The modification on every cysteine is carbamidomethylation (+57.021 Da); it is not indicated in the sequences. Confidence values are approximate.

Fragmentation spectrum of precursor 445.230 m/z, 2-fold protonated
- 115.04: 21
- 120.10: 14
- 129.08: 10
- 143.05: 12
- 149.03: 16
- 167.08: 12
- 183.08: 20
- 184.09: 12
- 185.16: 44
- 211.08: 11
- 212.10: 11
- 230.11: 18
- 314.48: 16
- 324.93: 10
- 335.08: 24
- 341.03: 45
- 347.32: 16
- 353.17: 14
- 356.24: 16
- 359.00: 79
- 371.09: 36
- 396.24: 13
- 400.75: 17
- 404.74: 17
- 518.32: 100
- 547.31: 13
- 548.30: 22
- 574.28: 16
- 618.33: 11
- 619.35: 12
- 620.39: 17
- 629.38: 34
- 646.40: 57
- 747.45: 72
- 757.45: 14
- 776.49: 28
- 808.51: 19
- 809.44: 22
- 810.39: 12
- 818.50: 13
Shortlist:
1) AATQFWR[+10.0083] (confidence 99%)
PTMs: a heavy SILAC label on R7 | Calculated monoisotopic mass: 888.4482 Da | Intensity explained: 44% | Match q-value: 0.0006 | From protein: Protein disulfide-isomerase A4 (PDIA4, P13667) | Location: 429-435 | Protein's organism: Homo sapiens
Fragment ions:
115.04  a2
120.10  immonium F
143.05  b2
167.08  y1-H2O
185.16  y1
353.17  y2-H2O
371.09  y2
518.32  y3
629.38  y4-NH3
646.40  y4
747.45  y5
818.50  y6

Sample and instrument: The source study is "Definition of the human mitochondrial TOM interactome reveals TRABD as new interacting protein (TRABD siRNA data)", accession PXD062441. The analysed material came from Homo sapiens. Recorded for this sample: strain: HEK293 Flp-In T-REx; material: whole cell lysate; medium: SILAC DMEM high glucose with 10% dialyzed FBS; time: 72 h after siRNA transfection; silac mix: TRABD siRNA versus non-targeting siRNA. The proteins had been digested by trypsin. Precursors were fragmented using HCD; instrument: Orbitrap Ascend. Fragment m/z values are accurate only to about 0.5.